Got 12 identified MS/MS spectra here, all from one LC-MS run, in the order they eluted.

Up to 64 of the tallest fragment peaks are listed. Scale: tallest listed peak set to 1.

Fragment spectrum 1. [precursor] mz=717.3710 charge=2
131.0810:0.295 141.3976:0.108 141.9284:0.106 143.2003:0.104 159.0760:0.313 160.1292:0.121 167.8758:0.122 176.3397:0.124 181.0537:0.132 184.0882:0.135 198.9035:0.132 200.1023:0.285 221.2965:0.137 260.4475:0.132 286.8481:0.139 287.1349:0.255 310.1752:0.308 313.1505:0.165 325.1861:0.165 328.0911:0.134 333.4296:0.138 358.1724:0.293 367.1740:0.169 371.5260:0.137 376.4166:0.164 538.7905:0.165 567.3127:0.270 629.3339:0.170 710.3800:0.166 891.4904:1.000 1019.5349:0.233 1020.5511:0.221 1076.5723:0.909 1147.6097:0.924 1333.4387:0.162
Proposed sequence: SAQAGGAPQVKEYK
Certainty: 99%
Theoretical neutral mass: 1432.7310 Da
Explained intensity: 63%
Cleavages seen: 6 of 13
Residues the ladder does not order: S1-A2, G5-A7, P8-V10, K11-E12, Y13-K14
Peak labels:
- a2, 131.0810
- b2, 159.0760
- int. AQ, 200.1023
- b3, 287.1349
- y2, 310.1752
- int. PQV, 325.1861
- b4, 358.1724
- y10^2+, 538.7905
- y4, 567.3127
- y12-H2O^2+, 629.3339
- y7, 891.4904
- y10, 1076.5723
- y11, 1147.6097

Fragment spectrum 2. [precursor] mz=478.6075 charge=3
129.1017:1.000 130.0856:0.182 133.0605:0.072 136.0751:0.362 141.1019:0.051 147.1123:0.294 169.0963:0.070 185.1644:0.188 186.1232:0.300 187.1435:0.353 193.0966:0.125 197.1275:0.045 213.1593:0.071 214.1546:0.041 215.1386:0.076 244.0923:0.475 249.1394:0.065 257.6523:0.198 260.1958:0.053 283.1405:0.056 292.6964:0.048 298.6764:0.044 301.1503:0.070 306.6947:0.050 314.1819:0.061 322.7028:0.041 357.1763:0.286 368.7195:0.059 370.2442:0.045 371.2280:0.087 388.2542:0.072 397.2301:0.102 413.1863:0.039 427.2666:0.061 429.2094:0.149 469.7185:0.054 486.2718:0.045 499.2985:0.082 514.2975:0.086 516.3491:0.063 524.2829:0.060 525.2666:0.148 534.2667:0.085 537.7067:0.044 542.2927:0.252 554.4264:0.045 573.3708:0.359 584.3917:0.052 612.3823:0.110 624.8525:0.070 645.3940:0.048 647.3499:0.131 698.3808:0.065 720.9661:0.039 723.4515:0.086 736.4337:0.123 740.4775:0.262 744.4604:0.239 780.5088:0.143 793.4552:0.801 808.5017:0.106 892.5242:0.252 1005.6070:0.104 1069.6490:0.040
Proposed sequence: GKDQLVGYGKQLK
Certainty: 99%
Theoretical neutral mass: 1432.8038 Da
Explained intensity: 69%
Cleavages seen: 11 of 12
Residues the ladder does not order: G1-K2
Peak labels:
- y1-H2O, 129.1017
- y1-NH3, 130.0856
- imm(Y), 136.0751
- y1, 147.1123
- b2-NH3, 169.0963
- int. LV-CO, 185.1644
- b2, 186.1232
- int. LV, 213.1593
- int. DQ, 244.0923
- y2, 260.1958
- b3-H2O, 283.1405
- b3, 301.1503
- int. GKQ, 314.1819
- int. DQL, 357.1763
- y6^2+, 368.7195
- y3-H2O, 370.2442
- y3-NH3, 371.2280
- y3, 388.2542
- y7^2+, 397.2301
- int. GKQL, 427.2666
- b4, 429.2094
- a5, 514.2975
- y4, 516.3491
- b5-H2O, 524.2829
- b5-NH3, 525.2666
- b5, 542.2927
- y5, 573.3708
- y11^2+, 624.8525
- b7, 698.3808
- y6, 736.4337
- y7, 793.4552
- y8, 892.5242
- y9, 1005.6070
Further peaks fit a co-eluting peptide: TIQRLPVK/2 at m/z 477.81, with b2 215.1386, b4 499.2985, b5 612.3823, y6 740.4775, b7 808.5017

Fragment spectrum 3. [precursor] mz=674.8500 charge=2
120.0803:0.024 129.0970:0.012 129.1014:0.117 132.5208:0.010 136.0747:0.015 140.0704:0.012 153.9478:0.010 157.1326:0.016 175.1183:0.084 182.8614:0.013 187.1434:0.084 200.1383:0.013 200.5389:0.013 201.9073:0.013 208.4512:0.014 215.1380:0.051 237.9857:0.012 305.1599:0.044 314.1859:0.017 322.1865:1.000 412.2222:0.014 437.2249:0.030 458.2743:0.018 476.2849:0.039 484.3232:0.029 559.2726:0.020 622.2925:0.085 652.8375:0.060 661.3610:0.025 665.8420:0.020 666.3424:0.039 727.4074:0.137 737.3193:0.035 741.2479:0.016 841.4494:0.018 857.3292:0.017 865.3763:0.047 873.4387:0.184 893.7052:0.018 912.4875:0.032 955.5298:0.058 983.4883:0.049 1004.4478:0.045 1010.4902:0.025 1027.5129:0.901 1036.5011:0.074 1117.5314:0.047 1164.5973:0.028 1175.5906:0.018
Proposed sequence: TLLRQDNADFR
Certainty: 99%
Theoretical neutral mass: 1347.6895 Da
Explained intensity: 75%
Cleavages seen: 8 of 10
Residues the ladder does not order: T1-L2, L3-R4
Peak labels:
- imm(F), 120.0803
- y1, 175.1183
- a2, 187.1434
- b2, 215.1380
- y2-NH3, 305.1599
- y2, 322.1865
- b7-H2O^2+, 412.2222
- b4, 484.3232
- y9-NH3^2+, 559.2726
- y5, 622.2925
- prec-H2O^2+, 665.8420
- prec-NH3^2+, 666.3424
- b6, 727.4074
- y6, 737.3193
- b7, 841.4494
- y7, 865.3763
- b8, 912.4875
- y8-NH3, 1004.4478
- b9-NH3, 1010.4902
- b9, 1027.5129
- y9-NH3, 1117.5314

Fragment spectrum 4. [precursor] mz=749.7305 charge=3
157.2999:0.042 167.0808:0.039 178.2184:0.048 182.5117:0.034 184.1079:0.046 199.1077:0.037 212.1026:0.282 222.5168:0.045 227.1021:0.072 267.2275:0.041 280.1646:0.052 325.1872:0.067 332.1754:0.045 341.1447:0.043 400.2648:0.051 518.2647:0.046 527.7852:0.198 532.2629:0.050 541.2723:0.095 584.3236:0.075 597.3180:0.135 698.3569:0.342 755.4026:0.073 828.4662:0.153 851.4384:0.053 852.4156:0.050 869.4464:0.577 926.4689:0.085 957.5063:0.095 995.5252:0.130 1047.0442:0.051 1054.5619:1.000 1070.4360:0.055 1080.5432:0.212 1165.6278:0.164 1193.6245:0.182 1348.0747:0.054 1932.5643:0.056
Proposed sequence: RPTGELTNPNLPESINNPRK
Certainty: 90%
Theoretical neutral mass: 2246.1767 Da
Explained intensity: 75%
Cleavages seen: 8 of 19
Residues the ladder does not order: R1-E5, L6-T7, P9-N10, S14-N17, P18-K20
Peak labels:
- int. NP-CO, 184.1079
- int. PT, 199.1077
- int. NP, 212.1026
- int. PE, 227.1021
- int. PNL, 325.1872
- y3, 400.2648
- y9^2+, 527.7852
- b10-NH3^2+, 532.2629
- b5, 541.2723
- y10^2+, 584.3236
- b11^2+, 597.3180
- b7, 755.4026
- y7, 828.4662
- b8-H2O, 851.4384
- b8-NH3, 852.4156
- b8, 869.4464
- y8, 957.5063
- y9, 1054.5619
- b10, 1080.5432
- a11, 1165.6278
- b11, 1193.6245

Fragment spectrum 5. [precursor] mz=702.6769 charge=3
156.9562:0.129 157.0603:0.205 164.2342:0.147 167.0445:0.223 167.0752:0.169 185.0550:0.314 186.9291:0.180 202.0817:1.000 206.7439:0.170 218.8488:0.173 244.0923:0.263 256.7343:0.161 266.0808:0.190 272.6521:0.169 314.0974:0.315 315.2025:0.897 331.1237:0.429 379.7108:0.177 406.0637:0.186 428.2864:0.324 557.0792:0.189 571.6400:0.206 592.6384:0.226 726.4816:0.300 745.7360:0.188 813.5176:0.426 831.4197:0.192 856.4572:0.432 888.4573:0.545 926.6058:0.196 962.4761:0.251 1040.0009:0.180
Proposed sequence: SNEPQNESM[Oxidation]M[Oxidation]ISAVKLPAK
Certainty: 90%
Theoretical neutral mass: 2105.0133 Da
Explained intensity: 64%
Cleavages seen: 7 of 18
Residues the ladder does not order: S1-N2, P4-M10, A13-K15, P17-K19
Peak labels:
- b2-NH3, 185.0550
- b2, 202.0817
- int. NE, 244.0923
- b3-NH3, 314.0974
- y3, 315.2025
- b3, 331.1237
- y4, 428.2864
- y16^3+, 592.6384
- y7, 726.4816
- y8, 813.5176
- y15-NH3^2+, 831.4197
- y16-CH4SO^2+, 856.4572
- y16^2+, 888.4573
- y9, 926.6058

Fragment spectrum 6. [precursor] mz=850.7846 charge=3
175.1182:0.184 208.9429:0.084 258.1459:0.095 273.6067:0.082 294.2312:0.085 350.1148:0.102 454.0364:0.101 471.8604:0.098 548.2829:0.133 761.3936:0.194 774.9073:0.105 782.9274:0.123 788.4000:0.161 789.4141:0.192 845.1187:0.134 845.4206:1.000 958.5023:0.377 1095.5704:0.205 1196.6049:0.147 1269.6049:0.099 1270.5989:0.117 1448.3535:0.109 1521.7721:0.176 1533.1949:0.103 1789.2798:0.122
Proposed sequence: KGPGPSYTIKPDLTHIGGNAGLNSR
Certainty: 90%
Theoretical neutral mass: 2549.3350 Da
Explained intensity: 63%
Cleavages seen: 7 of 24
Residues the ladder does not order: K1-T8, I9-K10, P11-L13, G17-S24
Peak labels:
- y1, 175.1182
- y11^2+, 548.2829
- y15^2+, 761.3936
- b8, 788.4000
- prec-NH3^3+, 845.1187
- y9, 845.4206
- y10, 958.5023
- y11, 1095.5704
- y12, 1196.6049
- y15, 1521.7721

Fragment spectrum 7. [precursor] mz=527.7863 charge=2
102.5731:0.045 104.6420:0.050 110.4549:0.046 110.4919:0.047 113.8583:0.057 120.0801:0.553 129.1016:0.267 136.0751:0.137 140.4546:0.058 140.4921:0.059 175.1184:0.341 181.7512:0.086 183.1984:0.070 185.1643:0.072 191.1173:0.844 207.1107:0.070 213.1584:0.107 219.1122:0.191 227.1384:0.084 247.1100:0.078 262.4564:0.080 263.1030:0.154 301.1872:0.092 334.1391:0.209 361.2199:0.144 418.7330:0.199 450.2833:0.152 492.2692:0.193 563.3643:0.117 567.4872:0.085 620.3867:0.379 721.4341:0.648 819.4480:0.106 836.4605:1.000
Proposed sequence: AFDTGLFKR
Certainty: 99%
Theoretical neutral mass: 1053.5607 Da
Explained intensity: 75%
Cleavages seen: 7 of 8
Residues the ladder does not order: F7-K8
Peak labels:
- imm(F), 120.0801
- y1, 175.1184
- a2, 191.1173
- b2, 219.1122
- int. FD, 263.1030
- b3, 334.1391
- y6^2+, 361.2199
- y7^2+, 418.7330
- y3, 450.2833
- y8^2+, 492.2692
- y4, 563.3643
- y5, 620.3867
- y6, 721.4341
- y7, 836.4605

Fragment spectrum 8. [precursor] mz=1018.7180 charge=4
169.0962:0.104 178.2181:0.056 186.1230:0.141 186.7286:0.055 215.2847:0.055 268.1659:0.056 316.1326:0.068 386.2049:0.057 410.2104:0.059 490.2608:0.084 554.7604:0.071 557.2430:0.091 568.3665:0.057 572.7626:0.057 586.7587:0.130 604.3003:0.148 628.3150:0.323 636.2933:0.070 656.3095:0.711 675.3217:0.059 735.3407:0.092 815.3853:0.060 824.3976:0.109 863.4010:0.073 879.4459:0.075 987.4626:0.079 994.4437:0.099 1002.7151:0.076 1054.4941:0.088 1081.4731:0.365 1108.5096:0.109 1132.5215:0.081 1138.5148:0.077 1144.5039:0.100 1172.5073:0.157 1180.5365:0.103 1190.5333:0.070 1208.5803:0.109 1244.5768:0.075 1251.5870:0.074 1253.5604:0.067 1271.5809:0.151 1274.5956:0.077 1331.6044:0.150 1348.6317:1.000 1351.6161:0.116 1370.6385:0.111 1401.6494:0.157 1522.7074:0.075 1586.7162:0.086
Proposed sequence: GNRDNVPAM[Oxidation]SGGVVTDAKDTFDQM[Oxidation]GKPAVSMQMNSQGAK
Certainty: 90%
Theoretical neutral mass: 4070.8554 Da
Explained intensity: 77%
Cleavages seen: 17 of 38
Residues the ladder does not order: G1-N5, P7-A8, M9-G12, T15-D16, A17-D22, Q23-K26, S35-K39
Peak labels:
- int. PA, 169.0962
- int. GK, 186.1230
- int. VPA, 268.1659
- int. PAM[Oxidation], 316.1326
- y4-NH3, 386.2049
- y5, 490.2608
- b5, 557.2430
- b12^2+, 586.7587
- y6, 604.3003
- a6, 628.3150
- b13^2+, 636.2933
- b6, 656.3095
- y7, 735.3407
- b8, 824.3976
- y8, 863.4010
- y9, 994.4437
- prec-CH4SO^4+, 1002.7151
- y10, 1081.4731
- b12-CH4SO, 1108.5096
- b22^2+, 1132.5215
- b12, 1172.5073
- y11, 1180.5365
- y12, 1251.5870
- b13-H2O, 1253.5604
- b13, 1271.5809
- y13-NH3, 1331.6044
- y13, 1348.6317
- y25^2+, 1351.6161
- b14, 1370.6385
- b16, 1586.7162

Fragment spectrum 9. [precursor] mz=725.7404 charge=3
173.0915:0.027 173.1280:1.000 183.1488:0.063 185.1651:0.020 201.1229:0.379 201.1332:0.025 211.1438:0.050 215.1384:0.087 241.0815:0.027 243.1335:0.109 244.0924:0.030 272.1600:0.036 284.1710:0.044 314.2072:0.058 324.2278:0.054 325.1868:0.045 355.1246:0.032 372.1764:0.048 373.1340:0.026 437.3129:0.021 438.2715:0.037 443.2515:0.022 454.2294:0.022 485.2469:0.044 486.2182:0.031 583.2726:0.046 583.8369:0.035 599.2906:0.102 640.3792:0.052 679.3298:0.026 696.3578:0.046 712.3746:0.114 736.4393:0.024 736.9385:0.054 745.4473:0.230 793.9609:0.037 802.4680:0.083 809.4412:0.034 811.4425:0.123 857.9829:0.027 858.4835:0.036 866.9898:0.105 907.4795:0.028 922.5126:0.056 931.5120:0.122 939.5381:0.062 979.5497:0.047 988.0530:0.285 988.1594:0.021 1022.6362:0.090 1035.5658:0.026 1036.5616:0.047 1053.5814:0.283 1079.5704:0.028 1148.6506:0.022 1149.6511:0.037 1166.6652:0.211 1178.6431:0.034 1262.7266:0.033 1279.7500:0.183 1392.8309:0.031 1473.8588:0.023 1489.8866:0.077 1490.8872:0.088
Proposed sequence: TVLEENPILINKVINSGGHK
Certainty: 99%
Theoretical neutral mass: 2174.2059 Da
Explained intensity: 89%
Cleavages seen: 15 of 19
Residues the ladder does not order: T1-V2, S16-G18, H19-K20
Peak labels:
- a2, 173.1280
- int. PI-CO, 183.1488
- b2, 201.1229
- int. PI, 211.1438
- int. LE-CO, 215.1384
- int. LE, 243.1335
- int. EN, 244.0924
- y2, 284.1710
- b3, 314.2072
- int. PIL, 324.2278
- int. NPI, 325.1868
- int. EEN-H2O, 355.1246
- int. LEE, 372.1764
- int. EEN, 373.1340
- int. PILI, 437.3129
- int. NPIL, 438.2715
- b4, 443.2515
- int. ENPI, 454.2294
- y5, 485.2469
- int. LEEN, 486.2182
- y11^2+, 583.8369
- y6, 599.2906
- y12^2+, 640.3792
- y7, 712.3746
- y14-H2O^2+, 736.4393
- y14-NH3^2+, 736.9385
- y14^2+, 745.4473
- y15-NH3^2+, 793.9609
- y15^2+, 802.4680
- y8, 811.4425
- y16-H2O^2+, 857.9829
- y16-NH3^2+, 858.4835
- y16^2+, 866.9898
- y9-NH3, 922.5126
- y17^2+, 931.5120
- y9, 939.5381
- y18^2+, 988.0530
- y10-H2O, 1035.5658
- y10-NH3, 1036.5616
- y10, 1053.5814
- y11-H2O, 1148.6506
- y11, 1166.6652
- y12-NH3, 1262.7266
- y12, 1279.7500
- y13, 1392.8309
- y14, 1489.8866
- y14 iso1, 1490.8872

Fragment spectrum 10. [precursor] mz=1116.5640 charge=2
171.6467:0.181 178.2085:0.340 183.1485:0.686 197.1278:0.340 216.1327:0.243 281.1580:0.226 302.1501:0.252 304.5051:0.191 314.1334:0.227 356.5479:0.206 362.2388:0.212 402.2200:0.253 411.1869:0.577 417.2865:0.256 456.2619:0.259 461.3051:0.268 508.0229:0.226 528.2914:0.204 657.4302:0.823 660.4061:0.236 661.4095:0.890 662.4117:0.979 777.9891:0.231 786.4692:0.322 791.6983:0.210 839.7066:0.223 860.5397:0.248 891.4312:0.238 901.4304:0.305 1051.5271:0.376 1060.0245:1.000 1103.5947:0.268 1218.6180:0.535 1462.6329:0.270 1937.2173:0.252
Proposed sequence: IPPTDFTEIDSETEPVVSKK
Certainty: 90%
Theoretical neutral mass: 2231.1209 Da
Explained intensity: 42%
Cleavages seen: 8 of 19
Residues the ladder does not order: P2-E8, S11-T13, P15-V16, S18-K20
Peak labels:
- a2, 183.1485
- int. PTD, 314.1334
- y3, 362.2388
- int. PPTD, 411.1869
- y4, 461.3051
- y6, 657.4302
- y7, 786.4692
- b8, 901.4304
- y19^2+, 1060.0245
- y10, 1103.5947
- y11, 1218.6180

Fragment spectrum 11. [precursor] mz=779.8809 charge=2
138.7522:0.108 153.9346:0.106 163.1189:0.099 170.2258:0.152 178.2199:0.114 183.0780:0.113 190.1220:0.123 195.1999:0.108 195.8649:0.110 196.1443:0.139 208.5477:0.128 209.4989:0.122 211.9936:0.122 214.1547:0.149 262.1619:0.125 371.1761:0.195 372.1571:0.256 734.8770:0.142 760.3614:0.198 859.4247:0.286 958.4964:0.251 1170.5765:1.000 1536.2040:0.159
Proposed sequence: QIM[Oxidation]PDVVSSFTYR
Certainty: 90%
Theoretical neutral mass: 1557.7497 Da
Explained intensity: 54%
Cleavages seen: 4 of 12
Residues the ladder does not order: Q1-M3, P4-D5, S8-R13
Peak labels:
- a2, 214.1547
- b3-H2O, 371.1761
- b3-NH3, 372.1571
- y6, 760.3614
- y7, 859.4247
- y8, 958.4964
- y10, 1170.5765

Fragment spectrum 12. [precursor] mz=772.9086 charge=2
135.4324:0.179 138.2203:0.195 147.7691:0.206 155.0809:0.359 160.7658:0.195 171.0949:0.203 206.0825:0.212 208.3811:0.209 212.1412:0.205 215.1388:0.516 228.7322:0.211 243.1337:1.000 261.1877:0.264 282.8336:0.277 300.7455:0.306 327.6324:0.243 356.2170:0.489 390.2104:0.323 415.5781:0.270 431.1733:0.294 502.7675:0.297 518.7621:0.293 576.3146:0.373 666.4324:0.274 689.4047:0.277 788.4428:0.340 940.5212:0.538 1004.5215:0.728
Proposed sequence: IELANPAM[Oxidation]ISVWGK
Certainty: 90%
Theoretical neutral mass: 1543.8069 Da
Explained intensity: 49%
Cleavages seen: 6 of 13
Residues the ladder does not order: I1-E2, A4-N5, P6-M8, S10-V11, W12-K14
Peak labels:
- a2, 215.1388
- b2, 243.1337
- b3, 356.2170
- y3, 390.2104
- y9^2+, 502.7675
- y5, 576.3146
- y6, 689.4047
- y9-CH4SO, 940.5212
- y9, 1004.5215

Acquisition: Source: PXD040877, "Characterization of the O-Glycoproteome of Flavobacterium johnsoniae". The analysed material came from Flavobacterium johnsoniae UW101. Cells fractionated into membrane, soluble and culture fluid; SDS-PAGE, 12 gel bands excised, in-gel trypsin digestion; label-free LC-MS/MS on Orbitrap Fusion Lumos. For digestion, trypsin was used. Data were collected on Orbitrap Fusion Lumos.